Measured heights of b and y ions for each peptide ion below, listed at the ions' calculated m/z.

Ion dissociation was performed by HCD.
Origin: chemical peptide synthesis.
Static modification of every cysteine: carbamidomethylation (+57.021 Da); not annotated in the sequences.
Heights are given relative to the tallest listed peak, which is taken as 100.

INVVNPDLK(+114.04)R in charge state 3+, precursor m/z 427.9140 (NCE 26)
175.119 (rel. int. 11.00) y1
228.134 (rel. int. 54.00) b2
265.674 (rel. int. 4.00) y3++
327.203 (rel. int. 25.00) b3
371.714 (rel. int. 100.00) y5++
417.257 (rel. int. 24.00) y2
426.271 (rel. int. 10.00) b4
428.735 (rel. int. 25.00) y6++
478.270 (rel. int. 12.00) y7++
527.804 (rel. int. 9.00) y8++
530.341 (rel. int. 48.00) y3
540.314 (rel. int. 18.01) b5
584.825 (rel. int. 12.00) y9++
645.368 (rel. int. 25.00) y4
742.421 (rel. int. 91.02) y5
752.394 (rel. int. 4.00) b7
856.464 (rel. int. 54.98) y6
955.532 (rel. int. 25.00) y7

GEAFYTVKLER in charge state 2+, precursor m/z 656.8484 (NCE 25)
175.119 (rel. int. 16.66) y1
187.071 (rel. int. 33.33) b2
258.108 (rel. int. 58.35) b3
405.177 (rel. int. 16.66) b4
417.246 (rel. int. 16.66) y3
454.764 (rel. int. 25.00) y7++
528.298 (rel. int. 58.35) y8++
545.341 (rel. int. 25.00) y4
563.816 (rel. int. 100.00) y9++
644.409 (rel. int. 25.00) y5
745.457 (rel. int. 58.35) y6
908.520 (rel. int. 50.00) y7
1055.588 (rel. int. 16.66) y8
1126.625 (rel. int. 8.33) y9

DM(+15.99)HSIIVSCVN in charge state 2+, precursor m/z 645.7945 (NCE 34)
133.061 (rel. int. 100.00) y1
232.129 (rel. int. 38.99) y2
263.070 (rel. int. 2.00) b2
357.168 (rel. int. 9.00) b6++
392.160 (rel. int. 10.00) y3
400.129 (rel. int. 14.00) b3
406.702 (rel. int. 24.00) b7++
450.218 (rel. int. 6.00) b8++
479.192 (rel. int. 5.00) y4
487.161 (rel. int. 32.01) b4
530.234 (rel. int. 3.00) b9++
578.260 (rel. int. 1.00) y5
579.768 (rel. int. 1.00) b10++
600.245 (rel. int. 54.00) b5
713.329 (rel. int. 89.99) b6
812.397 (rel. int. 37.99) b7
899.429 (rel. int. 8.00) b8
1059.460 (rel. int. 6.00) b9
1158.528 (rel. int. 1.00) b10

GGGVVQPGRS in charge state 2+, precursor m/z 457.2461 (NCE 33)
106.050 (rel. int. 9.00) y1
115.050 (rel. int. 2.00) b2
172.072 (rel. int. 11.00) b3
262.151 (rel. int. 1.00) y2
271.140 (rel. int. 36.01) b4
319.172 (rel. int. 3.00) y3
370.208 (rel. int. 7.00) b5
416.225 (rel. int. 100.00) y4
498.267 (rel. int. 1.00) b6
544.284 (rel. int. 50.98) y5
643.352 (rel. int. 81.01) y6
742.421 (rel. int. 2.00) y7
799.442 (rel. int. 2.00) y8

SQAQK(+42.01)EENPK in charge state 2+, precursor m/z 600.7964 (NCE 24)
147.113 (rel. int. 3.00) y1
216.098 (rel. int. 71.00) b2
244.166 (rel. int. 23.00) y2
287.135 (rel. int. 20.00) b3
358.208 (rel. int. 13.00) y3
415.194 (rel. int. 8.00) b4
457.733 (rel. int. 4.00) y7++
487.251 (rel. int. 11.00) y4
493.251 (rel. int. 33.01) y8++
557.280 (rel. int. 9.00) y9++
585.299 (rel. int. 7.00) b5
616.294 (rel. int. 25.00) y5
786.399 (rel. int. 39.99) y6
843.384 (rel. int. 3.00) b7
914.458 (rel. int. 31.01) y7
957.427 (rel. int. 9.00) b8
985.495 (rel. int. 100.00) y8

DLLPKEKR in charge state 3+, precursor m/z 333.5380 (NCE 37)
175.119 (rel. int. 58.98) y1
229.118 (rel. int. 10.00) b2
280.679 (rel. int. 10.00) y4++
303.214 (rel. int. 64.99) y2
329.206 (rel. int. 62.99) y5++
432.257 (rel. int. 68.99) y3
560.352 (rel. int. 100.00) y4
657.404 (rel. int. 43.99) y5